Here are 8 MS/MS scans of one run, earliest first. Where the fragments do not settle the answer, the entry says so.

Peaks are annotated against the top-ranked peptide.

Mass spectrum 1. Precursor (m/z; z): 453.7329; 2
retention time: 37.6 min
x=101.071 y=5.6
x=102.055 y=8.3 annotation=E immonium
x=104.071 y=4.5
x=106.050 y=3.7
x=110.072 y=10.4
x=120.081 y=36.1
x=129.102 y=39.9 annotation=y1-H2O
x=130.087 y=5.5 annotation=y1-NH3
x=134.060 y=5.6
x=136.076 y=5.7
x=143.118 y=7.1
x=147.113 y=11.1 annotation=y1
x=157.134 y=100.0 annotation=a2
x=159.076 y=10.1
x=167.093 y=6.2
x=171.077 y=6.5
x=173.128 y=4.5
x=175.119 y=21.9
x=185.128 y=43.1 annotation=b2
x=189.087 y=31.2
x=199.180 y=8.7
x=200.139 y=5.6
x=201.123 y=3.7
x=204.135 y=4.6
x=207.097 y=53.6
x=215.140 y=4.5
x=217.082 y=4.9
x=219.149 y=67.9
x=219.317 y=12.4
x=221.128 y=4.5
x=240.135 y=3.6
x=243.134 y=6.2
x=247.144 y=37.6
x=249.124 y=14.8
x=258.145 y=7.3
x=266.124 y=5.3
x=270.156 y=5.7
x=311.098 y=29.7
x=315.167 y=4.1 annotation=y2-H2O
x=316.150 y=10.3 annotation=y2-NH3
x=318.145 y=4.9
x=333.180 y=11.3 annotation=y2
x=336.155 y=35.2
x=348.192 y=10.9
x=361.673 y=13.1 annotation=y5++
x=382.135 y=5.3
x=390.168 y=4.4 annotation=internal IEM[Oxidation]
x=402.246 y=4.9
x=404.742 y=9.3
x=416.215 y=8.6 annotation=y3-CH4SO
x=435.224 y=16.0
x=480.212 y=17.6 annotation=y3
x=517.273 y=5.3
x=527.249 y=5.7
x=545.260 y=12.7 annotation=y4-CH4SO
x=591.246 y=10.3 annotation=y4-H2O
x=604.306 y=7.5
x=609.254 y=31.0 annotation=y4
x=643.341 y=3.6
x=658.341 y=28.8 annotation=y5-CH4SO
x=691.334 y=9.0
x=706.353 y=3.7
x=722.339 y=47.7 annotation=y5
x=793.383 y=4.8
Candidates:
* ALIEM[Oxidation]E[Carbamidomethyl]K | medium, 75%

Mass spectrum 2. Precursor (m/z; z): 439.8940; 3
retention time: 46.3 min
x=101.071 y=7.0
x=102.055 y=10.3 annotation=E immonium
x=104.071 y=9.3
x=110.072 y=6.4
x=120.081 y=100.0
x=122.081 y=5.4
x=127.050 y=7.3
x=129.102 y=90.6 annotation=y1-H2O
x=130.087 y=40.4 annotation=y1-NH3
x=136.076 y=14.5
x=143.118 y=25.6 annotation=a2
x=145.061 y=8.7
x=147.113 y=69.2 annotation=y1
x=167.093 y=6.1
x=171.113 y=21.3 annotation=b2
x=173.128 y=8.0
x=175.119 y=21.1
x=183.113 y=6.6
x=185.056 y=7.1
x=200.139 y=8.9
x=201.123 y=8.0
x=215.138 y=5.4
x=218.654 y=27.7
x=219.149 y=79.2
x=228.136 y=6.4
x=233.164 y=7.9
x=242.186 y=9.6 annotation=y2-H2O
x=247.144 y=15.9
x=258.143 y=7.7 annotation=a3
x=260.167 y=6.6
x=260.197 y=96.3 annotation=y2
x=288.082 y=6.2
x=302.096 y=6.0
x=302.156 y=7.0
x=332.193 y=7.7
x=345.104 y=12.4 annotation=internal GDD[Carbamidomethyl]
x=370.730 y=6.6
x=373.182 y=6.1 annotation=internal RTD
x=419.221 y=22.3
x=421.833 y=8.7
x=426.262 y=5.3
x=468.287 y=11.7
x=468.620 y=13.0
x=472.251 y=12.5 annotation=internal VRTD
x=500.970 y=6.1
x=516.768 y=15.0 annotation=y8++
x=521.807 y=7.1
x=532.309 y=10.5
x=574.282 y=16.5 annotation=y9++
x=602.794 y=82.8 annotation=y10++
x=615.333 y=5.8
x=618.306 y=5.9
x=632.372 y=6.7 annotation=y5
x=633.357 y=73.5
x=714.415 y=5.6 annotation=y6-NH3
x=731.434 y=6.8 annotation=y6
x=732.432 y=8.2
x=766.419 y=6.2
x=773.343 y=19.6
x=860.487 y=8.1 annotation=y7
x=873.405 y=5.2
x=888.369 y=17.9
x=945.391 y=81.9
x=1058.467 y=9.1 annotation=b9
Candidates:
* LGDD[Carbamidomethyl]EVRTDLK | low, 60%
* LGDDE[Carbamidomethyl]VRTDLK | very low, 10%
These differ only in where the modification sits.

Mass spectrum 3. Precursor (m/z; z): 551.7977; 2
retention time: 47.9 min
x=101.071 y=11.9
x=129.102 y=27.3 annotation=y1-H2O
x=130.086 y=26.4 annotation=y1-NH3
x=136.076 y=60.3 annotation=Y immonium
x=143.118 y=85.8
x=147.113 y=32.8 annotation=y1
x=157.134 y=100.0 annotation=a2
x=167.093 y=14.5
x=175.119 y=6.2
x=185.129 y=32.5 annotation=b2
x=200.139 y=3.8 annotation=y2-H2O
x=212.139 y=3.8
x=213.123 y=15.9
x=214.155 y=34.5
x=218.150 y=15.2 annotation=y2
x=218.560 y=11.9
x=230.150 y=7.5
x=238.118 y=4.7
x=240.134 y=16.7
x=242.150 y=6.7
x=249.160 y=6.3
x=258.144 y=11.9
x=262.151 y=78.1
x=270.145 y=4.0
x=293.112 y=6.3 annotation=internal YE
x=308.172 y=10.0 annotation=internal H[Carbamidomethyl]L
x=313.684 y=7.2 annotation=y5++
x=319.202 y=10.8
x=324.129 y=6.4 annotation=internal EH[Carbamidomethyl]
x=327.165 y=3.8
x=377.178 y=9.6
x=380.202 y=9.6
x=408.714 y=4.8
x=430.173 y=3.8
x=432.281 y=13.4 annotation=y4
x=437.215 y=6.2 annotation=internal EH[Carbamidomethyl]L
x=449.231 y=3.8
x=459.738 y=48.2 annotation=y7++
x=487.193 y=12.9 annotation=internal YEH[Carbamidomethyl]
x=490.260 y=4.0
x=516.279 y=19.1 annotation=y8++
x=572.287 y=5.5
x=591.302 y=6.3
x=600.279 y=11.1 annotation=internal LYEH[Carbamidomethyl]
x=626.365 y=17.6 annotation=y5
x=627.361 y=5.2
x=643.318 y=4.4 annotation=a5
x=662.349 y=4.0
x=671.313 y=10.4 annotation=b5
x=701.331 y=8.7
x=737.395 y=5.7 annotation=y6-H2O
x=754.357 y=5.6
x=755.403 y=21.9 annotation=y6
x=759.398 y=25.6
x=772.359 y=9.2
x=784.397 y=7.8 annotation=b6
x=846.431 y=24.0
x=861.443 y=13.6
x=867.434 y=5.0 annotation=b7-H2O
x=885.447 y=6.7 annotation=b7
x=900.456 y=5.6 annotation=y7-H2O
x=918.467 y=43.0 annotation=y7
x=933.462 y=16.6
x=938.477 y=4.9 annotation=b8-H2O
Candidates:
* ALYEH[Carbamidomethyl]LTAK | medium, 75%

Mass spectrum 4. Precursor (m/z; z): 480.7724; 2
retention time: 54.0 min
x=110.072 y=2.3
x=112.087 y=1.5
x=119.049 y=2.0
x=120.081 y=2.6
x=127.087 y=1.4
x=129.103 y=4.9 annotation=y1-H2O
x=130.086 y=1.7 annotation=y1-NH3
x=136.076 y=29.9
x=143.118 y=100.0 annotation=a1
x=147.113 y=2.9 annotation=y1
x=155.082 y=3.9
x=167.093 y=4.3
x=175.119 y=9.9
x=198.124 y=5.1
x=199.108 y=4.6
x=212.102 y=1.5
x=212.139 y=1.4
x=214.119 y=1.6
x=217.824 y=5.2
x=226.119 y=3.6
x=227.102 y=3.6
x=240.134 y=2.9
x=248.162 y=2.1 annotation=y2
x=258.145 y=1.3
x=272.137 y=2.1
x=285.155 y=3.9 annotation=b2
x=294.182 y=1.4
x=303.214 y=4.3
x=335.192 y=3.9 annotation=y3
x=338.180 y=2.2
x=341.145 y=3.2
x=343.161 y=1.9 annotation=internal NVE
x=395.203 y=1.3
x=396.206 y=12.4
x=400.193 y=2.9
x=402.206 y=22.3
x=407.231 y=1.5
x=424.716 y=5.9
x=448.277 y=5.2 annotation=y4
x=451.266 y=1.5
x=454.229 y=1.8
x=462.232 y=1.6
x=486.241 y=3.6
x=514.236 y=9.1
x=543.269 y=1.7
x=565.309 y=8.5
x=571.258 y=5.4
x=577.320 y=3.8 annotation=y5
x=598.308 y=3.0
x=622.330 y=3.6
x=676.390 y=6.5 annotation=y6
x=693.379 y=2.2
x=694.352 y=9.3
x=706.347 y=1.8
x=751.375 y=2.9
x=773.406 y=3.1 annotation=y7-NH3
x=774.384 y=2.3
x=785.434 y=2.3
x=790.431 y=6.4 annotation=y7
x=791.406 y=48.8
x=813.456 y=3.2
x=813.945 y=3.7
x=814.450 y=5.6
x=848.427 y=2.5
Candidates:
* [Carbamidomethyl]-INVELSTK | medium, 75%

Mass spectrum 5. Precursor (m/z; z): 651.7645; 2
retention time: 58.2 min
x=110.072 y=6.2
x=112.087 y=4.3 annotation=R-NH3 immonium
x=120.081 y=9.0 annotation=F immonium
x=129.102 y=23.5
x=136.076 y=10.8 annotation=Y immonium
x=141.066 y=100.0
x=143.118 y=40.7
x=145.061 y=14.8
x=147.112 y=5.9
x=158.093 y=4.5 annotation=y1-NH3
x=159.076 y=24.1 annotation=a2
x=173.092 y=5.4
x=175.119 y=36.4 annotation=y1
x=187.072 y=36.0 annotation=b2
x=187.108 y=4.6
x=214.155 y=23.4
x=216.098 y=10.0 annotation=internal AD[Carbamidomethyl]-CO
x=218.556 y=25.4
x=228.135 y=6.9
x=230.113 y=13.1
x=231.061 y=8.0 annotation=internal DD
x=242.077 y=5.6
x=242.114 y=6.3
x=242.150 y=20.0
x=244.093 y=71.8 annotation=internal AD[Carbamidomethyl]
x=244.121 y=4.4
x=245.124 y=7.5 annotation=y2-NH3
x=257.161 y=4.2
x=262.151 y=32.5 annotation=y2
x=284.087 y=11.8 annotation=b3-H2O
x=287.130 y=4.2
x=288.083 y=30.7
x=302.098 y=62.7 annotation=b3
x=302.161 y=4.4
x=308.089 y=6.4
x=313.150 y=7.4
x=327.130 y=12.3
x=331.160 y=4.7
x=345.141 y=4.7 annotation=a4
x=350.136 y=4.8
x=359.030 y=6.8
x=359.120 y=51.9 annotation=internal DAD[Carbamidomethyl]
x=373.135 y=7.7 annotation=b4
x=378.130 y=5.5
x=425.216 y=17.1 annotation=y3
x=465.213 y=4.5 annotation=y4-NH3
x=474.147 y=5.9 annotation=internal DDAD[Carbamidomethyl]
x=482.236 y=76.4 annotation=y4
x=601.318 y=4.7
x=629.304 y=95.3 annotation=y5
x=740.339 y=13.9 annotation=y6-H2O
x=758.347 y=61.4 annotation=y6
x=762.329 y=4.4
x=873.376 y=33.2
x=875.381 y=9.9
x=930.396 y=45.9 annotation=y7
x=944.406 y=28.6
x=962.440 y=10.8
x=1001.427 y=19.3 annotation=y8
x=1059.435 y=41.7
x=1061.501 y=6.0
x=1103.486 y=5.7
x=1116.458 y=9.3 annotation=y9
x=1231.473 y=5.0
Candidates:
* ADDAD[Carbamidomethyl]EFGYSR | medium, 65%
* [Carbamidomethyl]-ADDADEFGYSR | very low, 5%
These differ only in where the modification sits.

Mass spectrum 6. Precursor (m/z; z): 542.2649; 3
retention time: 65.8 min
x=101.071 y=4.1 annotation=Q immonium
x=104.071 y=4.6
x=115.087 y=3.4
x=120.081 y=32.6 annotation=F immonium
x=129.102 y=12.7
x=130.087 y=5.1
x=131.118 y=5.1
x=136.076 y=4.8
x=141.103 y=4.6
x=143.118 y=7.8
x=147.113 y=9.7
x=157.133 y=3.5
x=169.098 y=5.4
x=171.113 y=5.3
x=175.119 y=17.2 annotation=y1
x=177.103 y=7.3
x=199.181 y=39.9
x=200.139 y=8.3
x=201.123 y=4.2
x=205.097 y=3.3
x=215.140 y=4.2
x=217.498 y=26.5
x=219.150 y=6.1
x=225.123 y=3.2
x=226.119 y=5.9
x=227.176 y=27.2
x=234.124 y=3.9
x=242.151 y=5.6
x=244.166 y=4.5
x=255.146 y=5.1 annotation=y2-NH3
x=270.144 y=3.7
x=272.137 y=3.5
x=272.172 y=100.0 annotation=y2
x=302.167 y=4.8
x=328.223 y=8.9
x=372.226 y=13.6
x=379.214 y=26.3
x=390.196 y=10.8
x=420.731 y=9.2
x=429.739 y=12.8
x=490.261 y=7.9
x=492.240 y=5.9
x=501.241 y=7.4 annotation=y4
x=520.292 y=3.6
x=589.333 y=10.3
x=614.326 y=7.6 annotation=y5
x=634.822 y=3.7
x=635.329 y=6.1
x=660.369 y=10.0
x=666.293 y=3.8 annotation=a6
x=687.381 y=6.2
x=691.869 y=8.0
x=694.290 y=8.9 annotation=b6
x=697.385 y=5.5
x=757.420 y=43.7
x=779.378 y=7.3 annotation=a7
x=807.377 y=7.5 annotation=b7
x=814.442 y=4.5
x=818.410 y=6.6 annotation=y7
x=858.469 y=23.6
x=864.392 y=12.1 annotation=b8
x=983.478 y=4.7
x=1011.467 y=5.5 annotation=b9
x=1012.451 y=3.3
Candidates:
* ANEH[Carbamidomethyl]QGIGFLNDPR | low, 40%
* [Carbamidomethyl]-ANEHQGIGFLNDPR | very low, 20%
* ANE[Carbamidomethyl]HQGIGFLNDPR | very low, 15%
These differ only in where the modification sits.

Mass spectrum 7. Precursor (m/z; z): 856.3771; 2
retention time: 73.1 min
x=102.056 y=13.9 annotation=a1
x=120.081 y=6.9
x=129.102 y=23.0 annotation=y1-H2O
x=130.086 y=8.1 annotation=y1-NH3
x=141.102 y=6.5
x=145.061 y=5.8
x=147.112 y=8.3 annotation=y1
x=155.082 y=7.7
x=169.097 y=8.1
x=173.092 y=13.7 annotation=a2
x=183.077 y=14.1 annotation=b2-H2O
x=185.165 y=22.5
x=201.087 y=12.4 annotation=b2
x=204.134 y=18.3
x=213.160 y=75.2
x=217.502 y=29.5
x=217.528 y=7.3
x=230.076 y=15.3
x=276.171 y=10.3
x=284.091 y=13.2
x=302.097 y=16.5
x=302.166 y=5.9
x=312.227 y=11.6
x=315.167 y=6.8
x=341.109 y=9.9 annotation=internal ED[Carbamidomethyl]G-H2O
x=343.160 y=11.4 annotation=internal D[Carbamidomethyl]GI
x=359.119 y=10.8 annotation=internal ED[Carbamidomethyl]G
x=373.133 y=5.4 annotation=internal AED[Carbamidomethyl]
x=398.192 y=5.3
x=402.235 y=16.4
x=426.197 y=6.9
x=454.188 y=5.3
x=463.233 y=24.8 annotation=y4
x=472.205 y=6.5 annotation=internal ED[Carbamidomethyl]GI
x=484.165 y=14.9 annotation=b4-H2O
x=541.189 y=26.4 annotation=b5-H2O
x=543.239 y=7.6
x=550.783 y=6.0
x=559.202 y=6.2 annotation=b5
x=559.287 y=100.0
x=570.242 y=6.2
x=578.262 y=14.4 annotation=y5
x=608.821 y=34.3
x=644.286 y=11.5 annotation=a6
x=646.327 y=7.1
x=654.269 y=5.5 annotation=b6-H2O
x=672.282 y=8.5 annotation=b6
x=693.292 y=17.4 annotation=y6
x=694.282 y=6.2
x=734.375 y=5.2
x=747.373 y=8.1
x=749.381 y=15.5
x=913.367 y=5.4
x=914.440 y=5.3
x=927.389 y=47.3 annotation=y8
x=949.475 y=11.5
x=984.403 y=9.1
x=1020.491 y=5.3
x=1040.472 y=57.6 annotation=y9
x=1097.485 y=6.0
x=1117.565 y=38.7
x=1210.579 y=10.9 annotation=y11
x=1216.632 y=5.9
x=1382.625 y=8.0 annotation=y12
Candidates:
* EAED[Carbamidomethyl]GIIAYDDC[Carbamidomethyl]GVK | medium, 70%

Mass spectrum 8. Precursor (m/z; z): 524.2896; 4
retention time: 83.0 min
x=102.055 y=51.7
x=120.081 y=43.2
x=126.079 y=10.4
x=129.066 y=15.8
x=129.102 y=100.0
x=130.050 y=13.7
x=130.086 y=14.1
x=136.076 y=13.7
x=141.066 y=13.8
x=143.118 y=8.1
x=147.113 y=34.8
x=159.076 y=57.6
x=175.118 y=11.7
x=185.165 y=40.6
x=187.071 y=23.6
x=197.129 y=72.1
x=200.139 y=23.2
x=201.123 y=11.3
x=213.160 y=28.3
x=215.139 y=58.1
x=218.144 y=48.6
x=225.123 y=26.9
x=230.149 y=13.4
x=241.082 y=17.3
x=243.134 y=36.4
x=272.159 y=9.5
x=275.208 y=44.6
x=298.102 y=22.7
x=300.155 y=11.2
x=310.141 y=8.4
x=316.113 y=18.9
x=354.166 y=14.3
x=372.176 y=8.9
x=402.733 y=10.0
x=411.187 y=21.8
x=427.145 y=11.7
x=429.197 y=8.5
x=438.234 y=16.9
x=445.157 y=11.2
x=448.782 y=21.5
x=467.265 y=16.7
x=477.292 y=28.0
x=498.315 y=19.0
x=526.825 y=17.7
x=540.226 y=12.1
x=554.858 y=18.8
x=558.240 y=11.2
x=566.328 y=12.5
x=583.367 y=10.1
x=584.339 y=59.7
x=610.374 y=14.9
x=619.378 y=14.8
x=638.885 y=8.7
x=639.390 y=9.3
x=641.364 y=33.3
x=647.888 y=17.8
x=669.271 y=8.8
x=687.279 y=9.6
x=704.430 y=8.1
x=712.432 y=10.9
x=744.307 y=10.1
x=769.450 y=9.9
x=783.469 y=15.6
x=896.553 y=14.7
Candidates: none found

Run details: Biological source: Homo sapiens. UV crosslinking, oligo-dT capture, RNase A elution, acetone precipitation, urea denaturation, reduction/alkylation, Lys-C/trypsin digestion, C18 StageTip; EASY-nLC 1000, 50 cm C18 column, 100-min gradient, Q Exactive HF-X, DDA top 12 HCD, positive mode. The sample: material: CD4+ T helper cells (TH0 culture); treatment: UV crosslinking; extract: oligo-dT RNA interactome capture eluate, RNase treated. Digested with trypsin. The technique used to fragment the peptides was HCD.